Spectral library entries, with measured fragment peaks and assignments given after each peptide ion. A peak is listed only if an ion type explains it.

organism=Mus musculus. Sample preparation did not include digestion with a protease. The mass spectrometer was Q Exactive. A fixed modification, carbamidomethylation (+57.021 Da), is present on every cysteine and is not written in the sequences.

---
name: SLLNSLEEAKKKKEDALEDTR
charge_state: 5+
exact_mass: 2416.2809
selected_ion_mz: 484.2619
mz: [102.055, 173.128, 175.119, 183.113, 201.123, 276.166, 391.192, 502.223, 515.276, 520.234, 534.282, 704.359, 1531.819, 1789.925, 1902.996, 1990.054, 2086.053, 2104.070]
ab: [25, 100, 13, 7, 34, 88, 24, 8, 13, 23, 11, 6, 7, 31, 11, 26, 24, 23]
label: ["immonium E", "a2", "y1", "b2-H2O", "b2", "y2", "y3", "y4-H2O", "b5", "y4", "b10-H2O++", "y6", "y13", "y15", "y16", "y17", "y18-H2O", "y18"]
Posterior probability: 0.99